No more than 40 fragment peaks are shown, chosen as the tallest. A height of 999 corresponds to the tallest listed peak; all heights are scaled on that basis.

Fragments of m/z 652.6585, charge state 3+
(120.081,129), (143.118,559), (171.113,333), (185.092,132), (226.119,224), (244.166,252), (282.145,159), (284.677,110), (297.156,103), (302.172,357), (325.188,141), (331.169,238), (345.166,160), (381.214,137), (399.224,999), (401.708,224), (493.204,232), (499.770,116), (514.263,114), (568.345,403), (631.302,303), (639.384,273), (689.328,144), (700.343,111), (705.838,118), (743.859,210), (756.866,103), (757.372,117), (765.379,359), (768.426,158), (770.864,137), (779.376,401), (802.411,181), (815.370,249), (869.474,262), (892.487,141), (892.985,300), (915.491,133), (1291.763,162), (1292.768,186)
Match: VREEWDKGNFPQAPPSV - 90%
Monoisotopic mass: 1954.9537 Da
Error: -0.0 ppm
Explained intensity: 37%
Bonds covered: 7 of 16
From protein: Vitamin K-dependent protein C (proca, A0A8P4KGN8)
Location: 426-442
Observed mass: 1954.954 Da
Residues the ladder does not order: V1-E4, K7-F10, P11-Q12, P15-V17
Peak assignments:
120.081	b2-NH3 2+
282.145	int(PPS)
297.156	int(PQA)
302.172	y3
381.214	y4-H2O
399.224	y4
514.263	b4
631.302	b10 2+
700.343	b5
743.859	b12 2+
770.864	b13-NH3 2+
779.376	b13 2+
815.370	b6
Likely also present: VAPEEHPVLLTEAPLNPK [z=3] - b2 171.113, y2 244.166, y5 568.345, y6 639.384, y7 768.426, y8 869.474, y12 1291.763

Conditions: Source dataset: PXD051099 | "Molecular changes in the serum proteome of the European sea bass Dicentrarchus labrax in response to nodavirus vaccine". Taxon: Dicentrarchus labrax. Cleaved with trypsin. The mass spectrometer used for acquisition was Orbitrap Exploris 480.